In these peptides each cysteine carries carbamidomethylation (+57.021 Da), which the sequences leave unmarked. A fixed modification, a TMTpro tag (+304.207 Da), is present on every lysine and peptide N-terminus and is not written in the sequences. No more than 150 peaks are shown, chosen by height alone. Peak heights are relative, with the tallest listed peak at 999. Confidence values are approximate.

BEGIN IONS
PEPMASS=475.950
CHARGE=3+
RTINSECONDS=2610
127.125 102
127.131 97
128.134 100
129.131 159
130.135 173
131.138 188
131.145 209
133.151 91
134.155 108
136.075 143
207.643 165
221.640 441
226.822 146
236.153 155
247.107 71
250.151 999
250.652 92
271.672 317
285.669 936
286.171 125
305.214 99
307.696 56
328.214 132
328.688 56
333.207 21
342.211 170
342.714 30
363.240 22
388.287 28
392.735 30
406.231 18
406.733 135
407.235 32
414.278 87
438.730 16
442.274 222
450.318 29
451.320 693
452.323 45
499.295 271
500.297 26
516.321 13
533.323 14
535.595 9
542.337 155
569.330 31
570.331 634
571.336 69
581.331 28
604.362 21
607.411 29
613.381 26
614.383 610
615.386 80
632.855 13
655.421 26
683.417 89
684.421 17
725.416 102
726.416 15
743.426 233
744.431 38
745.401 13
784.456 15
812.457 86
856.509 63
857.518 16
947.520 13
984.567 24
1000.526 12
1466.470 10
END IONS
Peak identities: 451.320 (y1+), 614.383 (y2+), 307.696 (y2++), 743.426 (y3+), 856.509 (y4+), 984.567 (y6+), 442.274 (b1+), 221.640 (b1++), 499.295 (b2+), 250.151 (b2++), 570.331 (b3+), 285.669 (b3++), 683.417 (b4+), 342.211 (b4++), 812.457 (b5+), 406.733 (b5++), 725.416 (y3-H2O+), 333.207 (b4-H2O++), 414.278 (a1+), 542.337 (a3+), 655.421 (a4+), 136.075 (Imm-Y), 305.214 (intact tag), 127.125 (reporter), 127.131 (reporter), 128.134 (reporter), 129.131 (reporter), 130.135 (reporter), 131.138 (reporter), 131.145 (reporter), 133.151 (reporter), 134.155 (reporter), 250.652 (b2++ M+1), 286.171 (b3++ M+1), 342.714 (b4++ M+1), 407.235 (b5++ M+1), 452.323 (y1+ M+1), 500.297 (b2+ M+1), 571.336 (b3+ M+1), 615.386 (y2+ M+1), 684.421 (b4+ M+1), 726.416 (y3-H2O+ M+1), 744.431 (y3+ M+1), 857.518 (y4+ M+1)
Candidate: HGALEYK
Probability correct: 99%
Modified residues: only the fixed ones; Chemical formula: C53[13C]14H106N12[15N]4O17; Calculated monoisotopic mass: 1424.8273 Da; Cleavages seen: 6 of 6; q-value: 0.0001; Species: Bdellovibrio bacteriovorus; Measured neutral mass: 1424.828 Da; Order taken from the database: none

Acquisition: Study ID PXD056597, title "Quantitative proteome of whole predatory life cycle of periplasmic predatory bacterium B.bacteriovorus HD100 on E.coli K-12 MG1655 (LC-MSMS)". Sample: Bdellovibrio bacteriovorus HD100. Experimental condition: strain: HD100 and K-12 MG1655; material: cell pellet; genotype: wild type; medium: Ca/HEPES buffer. Digestion was done with trypsin. Data were collected on Orbitrap Fusion Lumos.